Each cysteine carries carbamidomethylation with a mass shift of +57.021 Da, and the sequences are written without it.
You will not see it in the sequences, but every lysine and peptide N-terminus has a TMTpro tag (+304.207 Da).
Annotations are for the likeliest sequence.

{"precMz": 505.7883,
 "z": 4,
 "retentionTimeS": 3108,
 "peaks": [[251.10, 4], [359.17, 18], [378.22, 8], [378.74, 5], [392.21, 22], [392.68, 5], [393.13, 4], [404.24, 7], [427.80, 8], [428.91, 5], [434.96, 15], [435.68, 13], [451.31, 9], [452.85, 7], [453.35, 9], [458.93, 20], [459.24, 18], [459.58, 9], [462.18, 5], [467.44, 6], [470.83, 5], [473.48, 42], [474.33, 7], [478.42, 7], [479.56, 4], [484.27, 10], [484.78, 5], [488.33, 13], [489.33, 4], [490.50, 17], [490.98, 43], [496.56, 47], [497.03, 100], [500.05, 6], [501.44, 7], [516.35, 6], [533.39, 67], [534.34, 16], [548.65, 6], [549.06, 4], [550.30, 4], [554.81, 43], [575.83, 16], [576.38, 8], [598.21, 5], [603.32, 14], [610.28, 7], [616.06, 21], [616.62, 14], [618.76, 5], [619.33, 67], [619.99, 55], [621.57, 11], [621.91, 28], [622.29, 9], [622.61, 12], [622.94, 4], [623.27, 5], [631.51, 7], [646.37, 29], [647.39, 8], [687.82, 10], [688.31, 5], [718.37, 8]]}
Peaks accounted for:
497.03 → y10+++
533.39 → b2
619.33 → y8++
554.81 → b9+++
473.48 → b7+++
646.37 → b3
392.21 → b4++
459.24 → y9+++
359.17 → y3
534.34 → b2 iso1
575.83 → y7++
603.32 → y5
687.82 → y9++
718.37 → y6
647.39 → b3 iso1
404.24 → b1
Top candidate: VELHSKDEDLAR
Estimated confidence: near certain
Other candidates: none in contention
Molecular formula: C75[13C]14H148N20[15N]4O28 | Mass error: -0.2 ppm | Matched intensity: 48% | Source protein: TIR domain-containing protein (KY5_1256, A0A291Q477) | Protein's organism: Streptomyces formicae

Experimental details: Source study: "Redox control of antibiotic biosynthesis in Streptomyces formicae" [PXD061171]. Species: Streptomyces formicae. Conditions of this sample: material: whole-cell biomass; medium: SFM agar; time: 5 days growth. Proteins were cut into peptides with trypsin. Data were collected with CID fragmentation on Orbitrap Eclipse. Fragment m/z values are accurate only to about 0.5.